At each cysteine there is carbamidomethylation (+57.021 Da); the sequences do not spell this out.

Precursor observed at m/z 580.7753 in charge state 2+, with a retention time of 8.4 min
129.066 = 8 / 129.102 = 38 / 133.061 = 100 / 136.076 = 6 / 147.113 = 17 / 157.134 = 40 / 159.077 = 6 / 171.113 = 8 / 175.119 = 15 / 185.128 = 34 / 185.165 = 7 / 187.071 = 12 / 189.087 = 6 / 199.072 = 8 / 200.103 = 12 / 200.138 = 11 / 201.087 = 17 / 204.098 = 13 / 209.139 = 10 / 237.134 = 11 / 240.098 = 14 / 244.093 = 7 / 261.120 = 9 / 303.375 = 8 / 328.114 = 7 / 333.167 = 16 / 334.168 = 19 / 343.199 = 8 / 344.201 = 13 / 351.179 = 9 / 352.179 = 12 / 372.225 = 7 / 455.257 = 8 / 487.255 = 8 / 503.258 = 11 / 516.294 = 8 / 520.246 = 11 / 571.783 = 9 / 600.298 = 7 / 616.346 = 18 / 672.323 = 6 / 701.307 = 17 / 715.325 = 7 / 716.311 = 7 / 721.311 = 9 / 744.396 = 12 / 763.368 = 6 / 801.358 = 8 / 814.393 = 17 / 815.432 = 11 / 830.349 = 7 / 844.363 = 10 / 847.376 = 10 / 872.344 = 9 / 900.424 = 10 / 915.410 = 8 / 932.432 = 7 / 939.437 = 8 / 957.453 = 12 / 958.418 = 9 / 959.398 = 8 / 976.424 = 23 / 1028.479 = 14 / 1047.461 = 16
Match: LAEDKDEVGAN (prob. 99%)
Calculated monoisotopic mass: 1159.5357 Da; Precursor mass error: +0.3 ppm; Intensity explained: 45%; Backbone bonds with an ion: 8 of 10; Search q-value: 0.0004; Observed mass: 1159.536 Da; Peptide ends: one end was not made by the enzyme; Order not shown by the fragments: D4-D6
Fragment matches: 129.066 -> internal GA, 133.061 -> y1, 157.134 -> a2, 185.128 -> b2, 187.071 -> y2-NH3, 201.087 -> internal AE, 204.098 -> y2, 244.093 -> y3-NH3, 261.120 -> y3, 672.323 -> b6, 715.325 -> y7-NH3, 801.358 -> b7, 830.349 -> y8-NH3, 847.376 -> y8, 900.424 -> b8, 939.437 -> b9-H2O, 957.453 -> b9, 958.418 -> y9-H2O, 959.398 -> y9-NH3, 976.424 -> y9, 1028.479 -> b10, 1047.461 -> y10

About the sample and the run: The enzyme used for digestion was trypsin. Method used for fragmentation: HCD.